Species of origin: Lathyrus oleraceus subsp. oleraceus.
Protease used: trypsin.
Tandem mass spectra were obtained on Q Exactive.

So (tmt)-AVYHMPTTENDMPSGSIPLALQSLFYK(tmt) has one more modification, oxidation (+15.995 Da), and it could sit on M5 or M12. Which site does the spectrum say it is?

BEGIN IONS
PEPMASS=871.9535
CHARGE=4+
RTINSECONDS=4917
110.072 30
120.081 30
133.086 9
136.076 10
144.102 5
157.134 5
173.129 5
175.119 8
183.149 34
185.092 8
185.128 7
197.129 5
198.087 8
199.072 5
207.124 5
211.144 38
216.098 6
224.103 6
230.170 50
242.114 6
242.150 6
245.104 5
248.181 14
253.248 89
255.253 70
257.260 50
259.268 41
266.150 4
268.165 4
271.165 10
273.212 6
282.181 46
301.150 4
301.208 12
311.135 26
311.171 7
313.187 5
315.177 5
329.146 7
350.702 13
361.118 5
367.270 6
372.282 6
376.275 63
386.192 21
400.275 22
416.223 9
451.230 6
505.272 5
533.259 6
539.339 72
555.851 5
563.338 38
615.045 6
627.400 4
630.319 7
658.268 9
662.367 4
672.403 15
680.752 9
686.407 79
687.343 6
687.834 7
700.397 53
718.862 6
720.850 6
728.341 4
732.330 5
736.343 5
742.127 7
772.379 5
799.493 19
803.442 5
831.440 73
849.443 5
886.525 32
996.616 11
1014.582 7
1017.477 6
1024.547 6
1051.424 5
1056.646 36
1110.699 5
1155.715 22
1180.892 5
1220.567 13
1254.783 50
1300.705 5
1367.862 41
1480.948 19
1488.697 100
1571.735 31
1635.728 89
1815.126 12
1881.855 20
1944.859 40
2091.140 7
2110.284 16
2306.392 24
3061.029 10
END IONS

The site that agrees with b5++ at 416.223, b5+ at 831.440 and b11+ at 1488.697 is M12 and not M5. M12 is the modified position, so the peptide reads (tmt)-AVYHMPTTENDM(ox)PSGSIPLALQSLFYK(tmt).

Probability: 99%
Peak identities: b11+ = 1488.697, b12+ = 1635.728, y3+ = 686.407, b5+ = 831.440, y2+ = 539.339, y1+ = 376.275, b4+ = 700.397, cleaved tag = 230.170, PLA internal = 282.181, b3+ = 563.338, IP internal = 211.144, IP-CO internal = 183.149, y5+ = 886.525, b12-CH4SO+ = 1571.735, imm. F = 120.081, imm. H = 110.072, b2+ = 400.275, y4+ = 799.493, a4+ = 672.403, b4++ = 350.702, b1+ = 301.208, imm. Y = 136.076, b5++ = 416.223, PTTEND internal = 658.268, QS-H2O internal = 198.087, PS internal = 185.092, b9++ = 630.319, LA internal = 185.128, PSGS internal = 329.146, y6+ = 1014.582, LQ internal = 242.150, PSG internal = 242.114, QS internal = 216.098, a1+ = 273.212, PSG-H2O internal = 224.103, a2+ = 372.282, b10++ = 687.343, a5+ = 803.442, ALQ internal = 313.187, b11-NH3++ = 736.343, LA-CO internal = 157.134